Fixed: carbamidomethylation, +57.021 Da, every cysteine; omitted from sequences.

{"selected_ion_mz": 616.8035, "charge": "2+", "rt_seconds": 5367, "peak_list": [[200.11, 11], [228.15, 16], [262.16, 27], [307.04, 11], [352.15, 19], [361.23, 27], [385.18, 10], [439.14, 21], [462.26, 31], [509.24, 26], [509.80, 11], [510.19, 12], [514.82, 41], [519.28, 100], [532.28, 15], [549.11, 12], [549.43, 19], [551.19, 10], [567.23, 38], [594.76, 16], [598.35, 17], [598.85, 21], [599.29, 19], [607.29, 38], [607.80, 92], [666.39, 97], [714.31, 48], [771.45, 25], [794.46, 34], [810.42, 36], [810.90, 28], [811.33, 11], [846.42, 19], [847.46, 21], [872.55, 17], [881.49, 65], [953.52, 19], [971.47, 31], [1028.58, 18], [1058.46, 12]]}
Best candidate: GFFSQFGTVSR
Estimated confidence: firm, 99%
Molecular formula: C57H81N15O16
Mass error: -5.0 ppm
Bond coverage: 9 of 10
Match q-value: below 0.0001
Protein: RRM domain-containing protein (AB1Y20_012878, A0AB34IJ44)
Residues: 110-120
Measured neutral mass: 1231.592 Da
Order not fixed by the main ion series: G1-F2
Assignments: y2 +SR (262.16); y3 +V (361.23); y4 +T (462.26); y5 +G (519.28); y6 +F (666.39); y7 +Q (794.46); y8 +S (881.49); y9 +F (1028.58); y9++ (514.82); b3 +GFF (352.15); b4 +S (439.14); b5 +Q (567.23); b6 +F (714.31); b7 +G (771.45); b9 +TV (971.47); b10 +S (1058.46); b9-H2O (953.52); precursor-H2O++ (607.80)

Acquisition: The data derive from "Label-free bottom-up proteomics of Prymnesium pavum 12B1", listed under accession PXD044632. Sample species: Prymnesium parvum. Conditions of this sample: strain: 12B1; material: lyophilized cell pellet; extract: tryptic peptides (urea/SDS lysate). Peptides were generated by digestion with trypsin. The mass spectrometer used was Orbitrap Fusion, with CID as the fragmentation method. The fragment scans are low resolution (about ±0.5 m/z).